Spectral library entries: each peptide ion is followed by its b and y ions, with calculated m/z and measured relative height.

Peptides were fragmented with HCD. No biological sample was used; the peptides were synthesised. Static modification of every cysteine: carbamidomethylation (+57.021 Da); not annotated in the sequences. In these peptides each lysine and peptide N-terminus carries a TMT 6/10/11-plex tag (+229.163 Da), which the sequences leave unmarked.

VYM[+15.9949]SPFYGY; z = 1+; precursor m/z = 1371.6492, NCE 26
329.239/27.0[b1+] 402.166/4.0[y3+] 492.302/37.0[b2+] 549.234/1.0[y4+] 639.337/49.0[b3+] 646.287/30.0[y5+] 726.369/100.0[b4+] 733.319/16.0[y6+] 823.422/1.0[b5+] 880.355/4.0[y7+]
970.491/41.0[b6+] 1043.418/14.0[y8+] 1133.554/96.0[b7+] 1190.575/41.0[b8+]

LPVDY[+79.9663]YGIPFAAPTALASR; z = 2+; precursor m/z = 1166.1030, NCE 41
175.119/21.0[y1+] 262.151/9.0[y2+] 333.188/11.0[y3+] 343.254/100.0[b1+] 429.246/4.0[y9++] 440.307/13.0[b2+] 446.272/8.0[y4+] 517.309/10.0[y5+] 539.375/11.0[b3+] 618.357/2.0[y6+]
654.402/35.0[b4+] 715.410/26.0[y7+] 786.447/12.0[y8+] 857.484/8.0[y9+] 897.432/5.0[b5+] 1004.552/3.0[y10+] 1060.495/3.0[b6+] 1101.605/47.0[y11+] 1117.517/10.0[b7+] 1214.689/4.0[y12+]
1230.601/6.0[b8+] 1271.711/10.0[y13+] 1434.774/5.0[y14+] 1677.804/3.0[y15+]

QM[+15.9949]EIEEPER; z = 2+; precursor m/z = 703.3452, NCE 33
175.119/60.0[y1+] 358.229/32.0[b1+] 401.214/100.0[y3+] 505.264/3.0[b2+] 530.257/40.0[y4+] 634.307/10.0[b3+] 659.299/4.0[y5+] 747.391/5.0[b4+] 772.384/9.0[y6+] 876.433/11.0[b5+]
901.426/3.0[y7+] 1005.476/19.0[b6+] 1048.462/3.0[y8+] 1231.571/4.0[b8+]

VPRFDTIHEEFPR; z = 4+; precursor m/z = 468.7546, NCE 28
175.119/12.0[y1+] 210.124/2.0[y3++] 272.172/24.0[y2+] 291.700/6.0[b3++] 329.239/10.0[b1+] 365.234/2.0[b4++] 399.231/20.0[b8+++] 407.696/29.0[y6++] 419.240/31.0[y3+] 422.748/42.0[b5++]
442.245/21.0[b9+++] 473.271/63.0[b6++] 485.259/21.0[b10+++] 514.762/4.0[y8++] 515.260/2.0[y12+++] 529.813/100.0[b7++] 534.282/4.0[b11+++] 548.283/48.0[y4+] 566.633/1.0[b12+++] 572.275/5.0[y9++]
598.343/35.0[b8++] 645.809/3.0[y10++] 662.864/4.0[b9++] 677.325/69.0[y5+] 727.385/4.0[b10++] 772.386/3.0[y12++] 814.384/11.0[y6+] 945.536/4.0[b6+] 1058.620/4.0[b7+]

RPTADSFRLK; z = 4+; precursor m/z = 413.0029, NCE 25
193.639/20.0[b1++] 245.184/5.0[y2++] 323.234/2.0[y3++] 328.208/2.0[b4++] 376.276/51.0[y1+] 385.722/94.0[b5++] 386.271/5.0[b1+] 387.551/52.0[b8+++] 396.768/6.0[y4++] 421.913/11.0[y9+++]
425.245/8.0[b9+++] 429.238/40.0[b6++] 440.284/100.0[y5++] 489.360/35.0[y2+] 497.798/50.0[y6++] 502.772/24.0[b7++] 533.316/40.0[y7++] 583.840/11.0[y8++] 632.367/20.0[y9++]

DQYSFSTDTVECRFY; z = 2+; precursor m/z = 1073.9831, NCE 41
182.081/3.0[y1+] 329.150/6.0[y2+] 345.197/100.0[b1+] 473.256/59.0[b2+] 485.251/5.0[y3+] 636.319/24.0[b3+] 645.281/25.0[y4+] 723.351/30.0[b4+] 774.324/3.0[y5+] 870.419/9.0[b5+]
873.392/3.0[y6+] 957.452/7.0[b6+] 974.440/14.0[y7+] 1173.526/7.0[b8+] 1274.574/1.0[b9+]

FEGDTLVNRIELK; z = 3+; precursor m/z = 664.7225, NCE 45
376.276/100.0[y1+] 377.239/13.0[b1+] 489.360/30.0[y2+] 501.319/4.0[y6++] 506.281/13.0[b2+] 563.303/7.0[b3+] 618.402/22.0[y3+] 657.919/13.0[y9++] 678.330/53.0[b4+] 731.486/15.0[y4+]
743.943/5.0[y11++] 779.377/33.0[b5+] 892.461/25.0[b6+] 991.530/7.0[b7+] 1105.573/4.0[b8+]

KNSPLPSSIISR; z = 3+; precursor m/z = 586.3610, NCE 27
175.119/18.0[y1+] 262.151/2.0[y2+] 294.218/9.0[b1++] 351.239/15.0[b2++] 375.235/2.0[y3+] 380.222/12.0[y7++] 394.755/61.0[b3++] 443.282/4.0[b4++] 488.319/1.0[y4+] 499.824/100.0[b5++]
575.351/5.0[y5+] 591.866/5.0[b7++] 635.382/20.0[b8++] 662.383/6.0[y6+] 691.924/20.0[b9++] 701.471/2.0[b2+] 748.466/10.0[b10++] 759.436/44.0[y7+] 788.503/2.0[b3+] 791.982/8.0[b11++]
872.520/3.0[y8+] 969.573/16.0[y9+] 998.640/4.0[b5+] 1056.605/2.0[y10+] 1170.648/2.0[y11+]

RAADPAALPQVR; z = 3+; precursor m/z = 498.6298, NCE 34
175.119/2.0[y1+] 250.153/1.0[y4++] 264.676/1.0[b3++] 322.190/100.0[b4++] 406.235/2.0[b6++] 441.753/4.0[b7++] 498.295/5.0[b8++] 499.299/12.0[y4+] 612.383/1.0[y5+] 643.372/1.0[b4+]
683.420/2.0[y6+] 851.510/23.0[y8+]

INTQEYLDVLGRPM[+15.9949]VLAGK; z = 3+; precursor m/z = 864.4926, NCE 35
343.254/74.0[b1+] 376.276/38.0[y1+] 433.297/38.0[y2+] 457.297/32.0[b2+] 480.791/5.0[y7++] 504.334/42.0[y3+] 558.345/54.0[b3+] 617.418/34.0[y4+] 686.403/28.0[b4+] 693.429/47.0[y11++]
716.487/16.0[y5+] 750.942/5.0[y12++] 807.484/4.0[y13++] 815.446/63.0[b5+] 816.451/50.0[b12++] 889.016/5.0[y14++] 960.575/16.0[y7+] 978.509/27.0[b6+] 1017.566/7.0[y16++] 1091.593/16.0[b7+]
1125.112/10.0[y18++] 1206.620/100.0[b8+] 1305.689/19.0[b9+] 1418.773/14.0[b10+] 1475.794/12.0[b11+]

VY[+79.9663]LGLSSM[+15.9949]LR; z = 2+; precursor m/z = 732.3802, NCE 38
175.119/100.0[y1+] 288.203/35.0[y2+] 329.239/64.0[b1+] 435.238/3.0[y3+] 522.270/4.0[y4+] 572.268/38.0[b2+] 609.302/9.0[y5+] 685.352/36.0[b3+] 722.387/4.0[y6+] 742.374/59.0[b4+]
779.408/9.0[y7+] 855.458/48.0[b5+] 892.492/5.0[y8+] 942.490/7.0[b6+] 1135.522/5.0[y9+] 1176.557/3.0[b8+] 1289.641/7.0[b9+]